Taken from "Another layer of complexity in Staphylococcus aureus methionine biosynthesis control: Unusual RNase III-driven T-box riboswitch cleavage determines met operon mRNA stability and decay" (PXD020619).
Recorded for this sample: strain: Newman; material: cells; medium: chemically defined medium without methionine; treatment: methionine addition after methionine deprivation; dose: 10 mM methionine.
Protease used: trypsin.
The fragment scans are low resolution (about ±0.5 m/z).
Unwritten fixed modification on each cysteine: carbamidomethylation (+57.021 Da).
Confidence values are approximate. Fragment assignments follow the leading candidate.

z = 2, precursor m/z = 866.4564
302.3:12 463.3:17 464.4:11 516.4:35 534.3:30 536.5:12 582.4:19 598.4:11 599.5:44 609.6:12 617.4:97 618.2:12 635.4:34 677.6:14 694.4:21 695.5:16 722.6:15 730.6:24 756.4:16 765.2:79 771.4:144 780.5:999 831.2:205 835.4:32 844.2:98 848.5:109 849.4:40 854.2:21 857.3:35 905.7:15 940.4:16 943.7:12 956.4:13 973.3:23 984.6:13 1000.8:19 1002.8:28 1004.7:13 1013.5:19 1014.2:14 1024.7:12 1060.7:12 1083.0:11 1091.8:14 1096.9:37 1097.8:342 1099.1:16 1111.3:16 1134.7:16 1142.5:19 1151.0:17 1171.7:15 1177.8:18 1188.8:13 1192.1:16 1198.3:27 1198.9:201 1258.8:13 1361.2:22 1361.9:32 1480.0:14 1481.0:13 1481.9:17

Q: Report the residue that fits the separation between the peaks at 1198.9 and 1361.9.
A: The residue matching the gap of 163.0 is tyrosine (Y), residue mass 163.1.

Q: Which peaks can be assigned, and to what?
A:
y6+	730.6
y10+	1097.8
y11+	1198.9
y12+	1361.9
y14++	780.5
y15++	831.2
b5+	534.3
b6+	635.4
b10+	1002.8
y5-H2O+	599.5
b5-H2O+	516.4
y5+ or b6-H2O+	617.4
b8-H2O+ or y14-H2O++	771.4

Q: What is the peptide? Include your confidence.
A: ATPTYTPGNVILSDFK[Label:13C(6)15N(2)] - firm

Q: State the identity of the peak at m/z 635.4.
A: At m/z 635.4 the ion is b6+, which denotes the first 6 residues (ATPTYT), charge 1+.

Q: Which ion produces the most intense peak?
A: The annotation at m/z 780.5 is y14++, which stands for the last 14 residues (PTYTPGNVILSDFK), charge 2+.

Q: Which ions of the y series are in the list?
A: y6, y10, y11, y12, y14 and y15.

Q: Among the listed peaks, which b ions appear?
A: b5, b6 and b10.